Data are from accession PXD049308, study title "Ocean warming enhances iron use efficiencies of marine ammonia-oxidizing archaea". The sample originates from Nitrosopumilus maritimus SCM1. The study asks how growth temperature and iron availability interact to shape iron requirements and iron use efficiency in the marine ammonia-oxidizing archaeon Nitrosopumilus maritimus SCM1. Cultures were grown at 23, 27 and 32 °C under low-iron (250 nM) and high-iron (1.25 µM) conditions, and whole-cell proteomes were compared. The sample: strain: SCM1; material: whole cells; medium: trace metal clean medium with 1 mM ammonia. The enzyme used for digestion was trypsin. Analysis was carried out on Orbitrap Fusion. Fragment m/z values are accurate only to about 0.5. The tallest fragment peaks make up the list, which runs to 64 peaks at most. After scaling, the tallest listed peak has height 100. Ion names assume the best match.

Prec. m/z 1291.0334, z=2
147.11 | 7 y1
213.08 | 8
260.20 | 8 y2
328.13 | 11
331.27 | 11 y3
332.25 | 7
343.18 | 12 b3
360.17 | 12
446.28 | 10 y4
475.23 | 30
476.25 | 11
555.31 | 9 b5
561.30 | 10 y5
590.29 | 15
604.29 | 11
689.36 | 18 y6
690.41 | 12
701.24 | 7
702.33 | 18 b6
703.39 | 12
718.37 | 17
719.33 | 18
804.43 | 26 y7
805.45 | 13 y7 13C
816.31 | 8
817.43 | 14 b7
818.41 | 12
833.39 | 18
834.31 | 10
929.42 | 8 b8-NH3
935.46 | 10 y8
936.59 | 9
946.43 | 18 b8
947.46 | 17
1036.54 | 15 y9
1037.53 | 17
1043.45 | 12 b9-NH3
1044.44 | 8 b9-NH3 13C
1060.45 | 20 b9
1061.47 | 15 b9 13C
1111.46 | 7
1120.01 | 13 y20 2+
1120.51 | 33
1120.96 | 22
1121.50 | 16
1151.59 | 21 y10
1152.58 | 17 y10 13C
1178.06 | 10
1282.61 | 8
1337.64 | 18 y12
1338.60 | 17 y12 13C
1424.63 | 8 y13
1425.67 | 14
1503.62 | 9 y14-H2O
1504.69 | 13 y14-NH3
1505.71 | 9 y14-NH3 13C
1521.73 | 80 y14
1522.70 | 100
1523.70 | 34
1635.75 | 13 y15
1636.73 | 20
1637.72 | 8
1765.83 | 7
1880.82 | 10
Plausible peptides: {"INDPDFDENPSGEDTMDQDDALK": "99%"}
Molecular formula: C105H157N27O47S; Intensity explained: 47%; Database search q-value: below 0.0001; Species: Nitrosopumilus maritimus; Order not fixed by the main ion series: I1-D3, P4-D5, G12-E13